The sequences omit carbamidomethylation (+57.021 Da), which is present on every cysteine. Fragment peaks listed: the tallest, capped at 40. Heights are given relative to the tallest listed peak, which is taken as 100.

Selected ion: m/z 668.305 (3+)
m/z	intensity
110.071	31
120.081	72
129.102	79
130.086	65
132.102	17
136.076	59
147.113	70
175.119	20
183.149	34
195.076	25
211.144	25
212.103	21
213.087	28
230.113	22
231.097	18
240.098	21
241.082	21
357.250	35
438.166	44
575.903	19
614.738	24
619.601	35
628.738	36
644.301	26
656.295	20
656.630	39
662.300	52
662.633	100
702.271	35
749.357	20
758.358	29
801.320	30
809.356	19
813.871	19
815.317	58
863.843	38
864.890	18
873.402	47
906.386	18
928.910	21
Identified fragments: 147.113 is y1 | 357.250 is y3 | 644.301 is y10++ | 758.358 is y12++ | 873.402 is y14++ | 129.102 is y1-H2O | 130.086 is y1-NH3 | 749.357 is y12-H2O++ | 813.871 is y13-H2O++ | 864.890 is y14-NH3++ | 928.910 is y15-H2O++ | 240.098 is b2-H2O | 241.082 is b2-NH3 | 230.113 is a2 | 662.300 is precursor-H2O+++ | 662.633 is precursor-NH3+++ | 183.149 is int PI-CO | 211.144 is int PI | 213.087 is int ET-H2O | 231.097 is int ET | 120.081 is Imm-F | 136.076 is Imm-Y
Best hit: QETEVELYNEFPEPIK plus a calcium ion in place of two protons (+37.947 Da), site not determined
Confidence in the match: about even
Observed mass: 2001.893 Da

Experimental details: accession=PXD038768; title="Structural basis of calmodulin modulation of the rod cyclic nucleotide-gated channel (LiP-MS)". This one is from Bos taurus. Recorded for this sample: material: rod outer segment membranes. Enzyme: trypsin. Spectra were recorded on Orbitrap Exploris 480 using HCD fragmentation.